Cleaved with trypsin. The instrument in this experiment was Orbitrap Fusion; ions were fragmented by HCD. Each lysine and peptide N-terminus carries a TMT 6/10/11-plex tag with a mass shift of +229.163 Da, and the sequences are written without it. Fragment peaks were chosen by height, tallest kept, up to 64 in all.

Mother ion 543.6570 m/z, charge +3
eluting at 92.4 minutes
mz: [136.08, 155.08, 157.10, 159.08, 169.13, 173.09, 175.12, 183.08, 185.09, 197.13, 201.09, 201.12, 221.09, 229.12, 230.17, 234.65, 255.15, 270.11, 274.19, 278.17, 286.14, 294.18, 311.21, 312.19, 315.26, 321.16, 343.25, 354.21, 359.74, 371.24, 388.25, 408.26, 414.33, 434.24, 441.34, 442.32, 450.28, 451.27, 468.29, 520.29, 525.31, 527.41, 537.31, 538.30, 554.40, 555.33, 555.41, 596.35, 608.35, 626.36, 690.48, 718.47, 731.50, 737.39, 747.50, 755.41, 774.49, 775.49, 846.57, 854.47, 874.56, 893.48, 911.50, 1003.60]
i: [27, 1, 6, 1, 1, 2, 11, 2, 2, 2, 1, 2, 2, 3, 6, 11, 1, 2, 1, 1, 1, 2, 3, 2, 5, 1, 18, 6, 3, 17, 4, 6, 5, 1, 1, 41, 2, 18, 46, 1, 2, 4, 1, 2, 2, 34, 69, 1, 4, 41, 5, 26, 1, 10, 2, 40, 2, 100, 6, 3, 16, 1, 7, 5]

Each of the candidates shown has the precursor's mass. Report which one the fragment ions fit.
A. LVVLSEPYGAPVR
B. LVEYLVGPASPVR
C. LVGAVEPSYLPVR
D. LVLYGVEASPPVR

D - LVLYGVEASPPVR.

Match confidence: very strong
Peak labels: 175.12 is y_1, 274.19 is y_2, 371.24 is y_3, 468.29 is y_4, 234.65 is y_4++, 555.33 is y_5, 278.17 is y_5++, 626.36 is y_6, 755.41 is y_7, 854.47 is y_8, 911.50 is y_9, 343.25 is b_1, 442.32 is b_2, 555.41 is b_3, 718.47 is b_4, 775.49 is b_5, 874.56 is b_6, 1003.60 is b_7, 354.21 is y_3-NH3, 450.28 is y_4-H2O, 451.27 is y_4-NH3, 537.31 is y_5-H2O, 538.30 is y_5-NH3, 608.35 is y_6-H2O, 737.39 is y_7-H2O, 893.48 is y_9-H2O, 315.26 is a_1, 414.33 is a_2, 527.41 is a_3, 690.48 is a_4, 747.50 is a_5, 846.57 is a_6, 157.10 is internal GV, 159.08 is internal AS, 169.13 is internal PV-CO, 173.09 is internal EA-CO, 183.08 is internal EA-H2O, 185.09 is internal SP, 197.13 is internal PV, 201.09 is internal EA, 201.12 is internal VE-CO, 221.09 is internal YG, 229.12 is internal VE, 286.14 is internal GVE, 294.18 is internal PPV, 136.08 is immonium Y, 230.17 is intact tag